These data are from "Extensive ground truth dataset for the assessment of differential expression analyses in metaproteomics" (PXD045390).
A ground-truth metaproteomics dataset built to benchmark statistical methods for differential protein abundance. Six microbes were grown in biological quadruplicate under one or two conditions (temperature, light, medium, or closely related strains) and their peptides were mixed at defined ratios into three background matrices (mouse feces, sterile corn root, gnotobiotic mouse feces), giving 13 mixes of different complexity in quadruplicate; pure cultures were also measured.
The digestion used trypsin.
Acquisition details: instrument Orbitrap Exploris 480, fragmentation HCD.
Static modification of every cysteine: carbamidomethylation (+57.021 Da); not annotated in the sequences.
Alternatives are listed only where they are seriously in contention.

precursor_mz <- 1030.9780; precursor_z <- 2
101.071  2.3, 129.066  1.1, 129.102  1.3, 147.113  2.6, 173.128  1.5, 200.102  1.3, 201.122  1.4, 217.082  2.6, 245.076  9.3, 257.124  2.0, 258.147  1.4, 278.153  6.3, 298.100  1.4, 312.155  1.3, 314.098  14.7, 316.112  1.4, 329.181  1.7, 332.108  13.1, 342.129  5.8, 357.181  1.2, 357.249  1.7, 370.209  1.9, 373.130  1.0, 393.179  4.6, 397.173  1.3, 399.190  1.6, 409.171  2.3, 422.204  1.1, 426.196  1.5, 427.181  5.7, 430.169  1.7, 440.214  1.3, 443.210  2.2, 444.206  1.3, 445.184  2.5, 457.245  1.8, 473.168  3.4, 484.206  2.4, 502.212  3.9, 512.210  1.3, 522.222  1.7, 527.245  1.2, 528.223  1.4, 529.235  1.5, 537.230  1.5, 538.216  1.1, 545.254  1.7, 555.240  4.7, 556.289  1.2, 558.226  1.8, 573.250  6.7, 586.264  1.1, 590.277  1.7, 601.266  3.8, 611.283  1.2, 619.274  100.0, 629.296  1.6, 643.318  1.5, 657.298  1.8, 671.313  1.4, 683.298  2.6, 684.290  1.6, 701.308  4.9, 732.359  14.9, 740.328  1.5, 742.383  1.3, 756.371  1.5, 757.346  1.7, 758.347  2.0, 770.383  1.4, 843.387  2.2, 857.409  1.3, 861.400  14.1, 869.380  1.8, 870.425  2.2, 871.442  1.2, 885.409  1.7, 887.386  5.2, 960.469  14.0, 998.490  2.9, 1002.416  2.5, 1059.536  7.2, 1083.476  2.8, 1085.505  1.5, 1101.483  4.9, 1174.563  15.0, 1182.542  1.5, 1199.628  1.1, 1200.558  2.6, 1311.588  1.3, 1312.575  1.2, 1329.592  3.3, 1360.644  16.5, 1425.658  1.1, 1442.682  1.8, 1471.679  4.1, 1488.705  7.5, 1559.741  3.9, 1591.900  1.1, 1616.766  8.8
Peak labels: 147.113 (y1 +K), 278.153 (y2 +M), 393.179 (y3 +D), 522.222 (y4 +E), 619.274 (y5 +P), 732.359 (y6 +I), 861.400 (y7 +E), 960.469 (y8 +V), 1059.536 (y9 +V), 1174.563 (y10 +D), 1360.644 (y11 +W), 1488.705 (y12 +Q), 1559.741 (y13 +A), 1616.766 (y14 +G), 245.076 (b2 +DE), 332.108 (b3 +S), 502.212 (b5 +LG), 573.250 (b6 +A), 701.308 (b7 +Q), 887.386 (b8 +W), 1002.416 (b9 +D), 1101.483 (b10 +V), 1200.558 (b11 +V), 1329.592 (b12 +E), 1442.682 (b13 +I), 129.102 (y1-18), 601.266 (y5-18), 843.387 (y7-18), 1471.679 (y12-17), 314.098 (b3-18), 427.181 (b4-18), 484.206 (b5-18), 555.240 (b6-18), 683.298 (b7-18), 869.380 (b8-18), 1083.476 (b10-18), 1182.542 (b11-18), 1311.588 (b12-18), 1312.575 (b12-17), 1425.658 (b13-17), 217.082 (a2), 545.254 (a6), 129.066 (internal GA), 173.128 (internal SL-28), 200.102 (internal AQ), 201.122 (internal SL), 257.124 (internal GAQ), 258.147 (internal SLG), 329.181 (internal SLGA), 342.129 (internal PED), 370.209 (internal LGAQ), 430.169 (internal QWD), 443.210 (internal DVVE), 473.168 (internal PEDM), 101.071 (Imm-Q)
Assignment: DESLGAQWDVVEIPEDMK (near certain)
Molecular formula: C89H137N21O33S
Calculated monoisotopic mass: 2059.9408 Da
Mass error: +0.3 ppm
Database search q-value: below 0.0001
Observed mass: 2059.941 Da